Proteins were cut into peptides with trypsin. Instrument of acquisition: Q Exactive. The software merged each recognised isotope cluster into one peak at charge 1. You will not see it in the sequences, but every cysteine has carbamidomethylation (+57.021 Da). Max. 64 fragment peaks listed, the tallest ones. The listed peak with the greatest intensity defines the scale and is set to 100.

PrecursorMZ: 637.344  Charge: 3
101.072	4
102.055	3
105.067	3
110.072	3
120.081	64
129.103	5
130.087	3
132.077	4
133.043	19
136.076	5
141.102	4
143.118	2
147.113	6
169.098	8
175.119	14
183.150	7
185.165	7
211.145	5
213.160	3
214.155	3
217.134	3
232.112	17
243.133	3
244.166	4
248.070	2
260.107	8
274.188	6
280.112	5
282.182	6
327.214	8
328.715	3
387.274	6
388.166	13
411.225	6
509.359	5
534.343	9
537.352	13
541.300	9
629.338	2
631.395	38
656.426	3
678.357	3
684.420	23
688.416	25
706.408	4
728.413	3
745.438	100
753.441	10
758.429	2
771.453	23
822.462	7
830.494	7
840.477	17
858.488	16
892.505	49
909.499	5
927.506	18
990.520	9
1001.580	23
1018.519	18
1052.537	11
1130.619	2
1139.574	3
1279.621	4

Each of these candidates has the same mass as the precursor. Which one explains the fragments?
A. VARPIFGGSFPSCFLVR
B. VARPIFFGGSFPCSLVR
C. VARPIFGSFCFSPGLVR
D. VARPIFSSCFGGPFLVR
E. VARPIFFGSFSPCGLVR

D, VARPIFSSCFGGPFLVR. The b and y ions that match come to 7 for A, 6 for B, 6 for C, 17 for D and 6 for E.

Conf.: 0.99
Peak annotations: immonium F = 120.081; immonium C(cam) = 133.043; a2 = 143.118; y1 = 175.119; internal PI-28 = 183.150; internal LV-28 = 185.165; internal PI = 211.145; internal LV = 213.160; internal SC = 248.070; y2 = 274.188; b3 = 327.214; y3 = 387.274; a5 = 509.359; y4 = 534.343; b5 = 537.352; y5 = 631.395; a6 = 656.426; b6 = 684.420; y6 = 688.416; y7-17 = 728.413; y7 = 745.438; b7-18 = 753.441; b7 = 771.453; a8 = 830.494; b8-18 = 840.477; b8 = 858.488; y8 = 892.505; a9 = 990.520; b9 = 1018.519; y9 = 1052.537; y10 = 1139.574; b12 = 1279.621